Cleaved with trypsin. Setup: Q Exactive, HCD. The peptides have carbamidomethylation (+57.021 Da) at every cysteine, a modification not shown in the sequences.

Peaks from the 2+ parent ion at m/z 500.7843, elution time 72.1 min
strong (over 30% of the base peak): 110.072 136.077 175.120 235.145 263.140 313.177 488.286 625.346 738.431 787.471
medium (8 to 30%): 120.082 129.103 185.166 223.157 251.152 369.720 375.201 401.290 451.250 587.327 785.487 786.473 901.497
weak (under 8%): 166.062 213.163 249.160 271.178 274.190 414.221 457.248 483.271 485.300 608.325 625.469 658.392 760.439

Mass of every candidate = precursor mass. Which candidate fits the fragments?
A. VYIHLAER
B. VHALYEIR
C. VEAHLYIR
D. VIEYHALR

A. Ion matches (b and y): 10 for A, 3 for B, 3 for C and 4 for D.

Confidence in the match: near certain
Peak assignments:
625.35: y5
738.43: y6
235.15: a2
488.29: y4
313.18: y5^2
175.12: y1
136.08: Imm-Y
263.14: b2
110.07: Imm-H
369.72: y6^2
375.20: y3
901.50: y7
451.25: y7^2
251.15: int IH
223.16: int IH-CO
608.33: y5-NH3